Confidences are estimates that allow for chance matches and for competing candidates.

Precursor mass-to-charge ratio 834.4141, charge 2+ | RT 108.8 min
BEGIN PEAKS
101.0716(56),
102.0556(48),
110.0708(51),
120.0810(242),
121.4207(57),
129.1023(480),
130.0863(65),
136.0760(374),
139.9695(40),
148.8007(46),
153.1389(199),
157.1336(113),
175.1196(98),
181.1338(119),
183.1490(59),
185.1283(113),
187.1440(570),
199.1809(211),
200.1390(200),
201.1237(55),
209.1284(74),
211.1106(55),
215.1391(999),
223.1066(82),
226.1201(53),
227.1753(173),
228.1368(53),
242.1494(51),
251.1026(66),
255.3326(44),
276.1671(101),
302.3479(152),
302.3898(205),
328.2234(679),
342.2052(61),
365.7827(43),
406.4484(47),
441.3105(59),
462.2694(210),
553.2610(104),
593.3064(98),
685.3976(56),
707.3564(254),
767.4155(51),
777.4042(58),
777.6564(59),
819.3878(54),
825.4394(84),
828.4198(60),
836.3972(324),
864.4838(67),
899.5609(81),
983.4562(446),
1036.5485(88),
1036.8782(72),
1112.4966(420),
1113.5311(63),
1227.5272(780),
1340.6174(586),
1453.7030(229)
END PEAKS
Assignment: TLLLDEFENMSVTR
Est. probability: 0.90
Modifications: none
Chemical formula: C72H118N18O25S
Intensity explained: 64%
From protein: Serine/threonine-protein kinase PAK 4 (PAK4, O96013)
Precursor neutral mass: 1666.814 Da
Explained peaks: 102.06 is immonium E, 120.08 is immonium F, 175.12 is y1, 187.14 is a2, 199.18 is internal-LL-CO, 201.12 is internal-VT, 215.14 is b2, 227.18 is internal-LL, 276.17 is y2, 328.22 is b3, 342.21 is internal-LLD, 441.31 is b4, 462.27 is y4, 593.31 is y5, 707.36 is y6, 836.40 is y7, 983.46 is y8, 1112.50 is y9, 1227.53 is y10, 1340.62 is y11, 1453.70 is y12

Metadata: Source organism: Homo sapiens. Fragmentation was carried out by HCD.